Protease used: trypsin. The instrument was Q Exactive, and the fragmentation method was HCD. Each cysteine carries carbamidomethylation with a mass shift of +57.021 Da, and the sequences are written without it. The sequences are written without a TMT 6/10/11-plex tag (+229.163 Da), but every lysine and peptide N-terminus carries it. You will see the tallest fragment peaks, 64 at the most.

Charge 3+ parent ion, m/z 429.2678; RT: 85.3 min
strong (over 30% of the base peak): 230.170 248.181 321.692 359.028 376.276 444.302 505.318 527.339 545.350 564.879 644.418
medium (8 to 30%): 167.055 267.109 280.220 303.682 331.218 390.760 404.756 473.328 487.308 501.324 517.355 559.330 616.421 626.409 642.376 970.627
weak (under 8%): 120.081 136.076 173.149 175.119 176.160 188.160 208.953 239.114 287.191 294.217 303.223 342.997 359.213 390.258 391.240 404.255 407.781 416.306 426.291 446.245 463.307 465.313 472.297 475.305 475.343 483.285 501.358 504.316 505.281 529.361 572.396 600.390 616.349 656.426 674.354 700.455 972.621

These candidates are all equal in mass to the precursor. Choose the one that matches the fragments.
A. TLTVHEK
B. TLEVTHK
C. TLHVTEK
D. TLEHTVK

A = TLTVHEK. How many b and y ions match? 9 for A, 3 for B, 6 for C and 4 for D.

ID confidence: firm
Explained peaks: 230.170 cleaved tag, 239.114 HE-CO internal, 267.109 HE internal, 303.223 a1, 321.692 y3²⁺, 331.218 b1, 376.276 y1, 391.240 b5²⁺, 416.306 a2, 426.291 b2-H2O, 444.302 b2, 487.308 y2-H2O, 505.318 y2, 517.355 a3, 527.339 b3-H2O, 545.350 b3, 616.421 a4, 626.409 b4-H2O, 642.376 y3, 644.418 b4